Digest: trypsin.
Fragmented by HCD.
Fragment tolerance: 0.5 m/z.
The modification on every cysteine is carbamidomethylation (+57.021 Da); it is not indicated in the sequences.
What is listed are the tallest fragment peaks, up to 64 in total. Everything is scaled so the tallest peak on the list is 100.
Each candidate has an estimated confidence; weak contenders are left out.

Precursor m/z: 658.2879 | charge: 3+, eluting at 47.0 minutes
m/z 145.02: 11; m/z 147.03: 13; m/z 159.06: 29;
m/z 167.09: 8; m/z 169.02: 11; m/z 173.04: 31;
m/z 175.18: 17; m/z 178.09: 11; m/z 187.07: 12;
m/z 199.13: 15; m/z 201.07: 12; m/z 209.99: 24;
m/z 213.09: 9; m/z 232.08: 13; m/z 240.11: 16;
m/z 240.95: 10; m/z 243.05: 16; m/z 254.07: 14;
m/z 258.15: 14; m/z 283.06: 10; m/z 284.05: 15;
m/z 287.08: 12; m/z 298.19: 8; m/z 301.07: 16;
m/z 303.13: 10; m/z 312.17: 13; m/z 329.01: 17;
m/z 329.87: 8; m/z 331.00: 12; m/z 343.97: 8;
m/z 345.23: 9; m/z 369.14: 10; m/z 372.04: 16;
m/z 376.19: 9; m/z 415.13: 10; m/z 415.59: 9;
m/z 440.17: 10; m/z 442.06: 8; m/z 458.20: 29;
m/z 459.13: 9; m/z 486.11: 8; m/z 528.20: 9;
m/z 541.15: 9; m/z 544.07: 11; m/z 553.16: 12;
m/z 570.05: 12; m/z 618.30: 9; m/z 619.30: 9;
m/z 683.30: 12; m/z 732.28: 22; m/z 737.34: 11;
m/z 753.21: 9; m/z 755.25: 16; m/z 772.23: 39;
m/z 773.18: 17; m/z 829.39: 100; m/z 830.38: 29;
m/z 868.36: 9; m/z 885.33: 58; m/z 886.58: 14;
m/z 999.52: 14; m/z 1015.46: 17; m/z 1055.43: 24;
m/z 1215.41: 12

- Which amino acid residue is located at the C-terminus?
  R (arginine).

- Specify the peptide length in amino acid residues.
  Length: 18 residues.

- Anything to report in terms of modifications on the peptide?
  None to report.

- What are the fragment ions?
  y1 +R at 175.18; y2 +G at 232.08; y3 +H at 369.14; y4 +A at 440.17; y7 +DGC at 772.23; y8 +L at 885.33; y10 +GI at 1055.43; y10^2 at 528.20; y11 +C at 1215.41; y13^2 +EE at 737.34; b2 +EG at 187.07; y7-NH3 at 755.25; y8-NH3 at 868.36; b2-H2O at 169.02; a2 at 159.06; y7 iso1 at 773.18

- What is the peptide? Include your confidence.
    EGLEAEECGILDGCAHGR, almost certain, 99%

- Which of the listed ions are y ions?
  y1, y2, y3, y4, y7, y8, y10, y11 and y13.

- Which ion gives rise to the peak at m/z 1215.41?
  The peak at m/z 1215.41 comes from y11, that is, the last 11 residues (CGILDGCAHGR), charge 1+.

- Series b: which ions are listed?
  b2.